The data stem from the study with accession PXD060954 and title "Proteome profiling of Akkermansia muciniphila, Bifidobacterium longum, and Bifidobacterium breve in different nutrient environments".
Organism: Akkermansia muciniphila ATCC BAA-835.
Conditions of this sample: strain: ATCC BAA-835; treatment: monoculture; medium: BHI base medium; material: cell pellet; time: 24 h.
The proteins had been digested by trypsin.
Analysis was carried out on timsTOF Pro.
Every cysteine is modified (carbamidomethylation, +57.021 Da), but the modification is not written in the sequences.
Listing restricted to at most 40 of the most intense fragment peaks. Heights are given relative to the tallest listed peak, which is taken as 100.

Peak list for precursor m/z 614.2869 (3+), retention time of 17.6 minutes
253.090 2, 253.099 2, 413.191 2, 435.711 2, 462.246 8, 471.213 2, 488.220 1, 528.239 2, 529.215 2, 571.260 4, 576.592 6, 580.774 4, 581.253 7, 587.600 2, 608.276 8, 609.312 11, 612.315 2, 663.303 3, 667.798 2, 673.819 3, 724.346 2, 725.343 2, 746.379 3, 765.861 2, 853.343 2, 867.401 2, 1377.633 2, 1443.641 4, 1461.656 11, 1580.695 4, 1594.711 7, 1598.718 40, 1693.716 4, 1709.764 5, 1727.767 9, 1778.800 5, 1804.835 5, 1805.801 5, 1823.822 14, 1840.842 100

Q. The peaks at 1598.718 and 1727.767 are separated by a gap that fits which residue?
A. That is a gap of 129.049, so it matches glutamate (E) (residue mass 129.043).

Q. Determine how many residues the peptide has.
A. Length: 14 residues.

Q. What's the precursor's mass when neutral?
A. 1839.839 Da, obtained as 3 × (m/z − 1.00728).

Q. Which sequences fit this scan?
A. LEHDSVWNNHFTWR (0.99)

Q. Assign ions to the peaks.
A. 1840.842 is parent, 1598.718 is y12, 1461.656 is y11, 609.312 is y4, 1727.767 is y13, 608.276 is parent-H2O+++, 462.246 is y3, 576.592 is y13+++, 1709.764 is y13-H2O, 1443.641 is y11-H2O, 580.774 is y8++, 1580.695 is y12-H2O, 673.819 is y10++, 746.379 is y5, 663.303 is b6-H2O, 867.401 is b7